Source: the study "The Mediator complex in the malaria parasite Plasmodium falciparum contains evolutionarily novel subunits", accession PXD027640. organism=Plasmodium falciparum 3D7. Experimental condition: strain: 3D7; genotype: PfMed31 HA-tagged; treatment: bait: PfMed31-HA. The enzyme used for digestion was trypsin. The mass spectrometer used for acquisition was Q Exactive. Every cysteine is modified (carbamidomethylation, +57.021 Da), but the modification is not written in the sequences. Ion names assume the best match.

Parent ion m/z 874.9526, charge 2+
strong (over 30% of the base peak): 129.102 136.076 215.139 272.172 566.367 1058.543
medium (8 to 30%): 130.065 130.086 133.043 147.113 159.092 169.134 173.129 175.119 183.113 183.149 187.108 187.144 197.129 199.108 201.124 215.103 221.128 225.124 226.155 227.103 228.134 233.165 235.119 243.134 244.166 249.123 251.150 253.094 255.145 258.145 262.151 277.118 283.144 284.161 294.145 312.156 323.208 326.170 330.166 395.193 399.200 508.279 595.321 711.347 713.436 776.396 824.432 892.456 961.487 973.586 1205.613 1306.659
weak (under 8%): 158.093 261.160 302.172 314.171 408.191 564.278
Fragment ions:
  175.119 y1
  272.172 y2
  564.278 y4
  711.347 y5
  824.432 y6
  961.487 y7
  1058.543 y8
  1205.613 y9
  1306.659 y10
  243.134 b2
  330.166 b3
  158.093 y1-17
  255.145 y2-17
  225.124 b2-18
  312.156 b3-18
  215.139 a2
  302.172 a3
  173.129 LS-28 internal
  183.113 LS-18 internal
  199.108 EP-28 internal
  201.124 LS internal
  221.128 TF-28 internal
  227.103 EP internal
  233.165 IF-28 internal
  235.119 PH internal
  249.123 TF internal
  251.150 HI internal
  261.160 IF internal
  136.076 imm(Y)
Top hit: ELSLTFPHIFYEPR
Estimated confidence: 99%
Modifications: none; Calculated mass: 1747.8934 Da; Precursor error: -1.5 ppm; Explained intensity: 60%; Bonds covered: 11 of 13; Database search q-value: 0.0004; Source protein: Ribosome production factor 1, putative (PF3D7_0921800, C0H549); Protein positions: 142-155; Organism: Plasmodium falciparum; Observed mass: 1747.891 Da; Residues whose order the peaks leave open: E1-L2, Y11-E12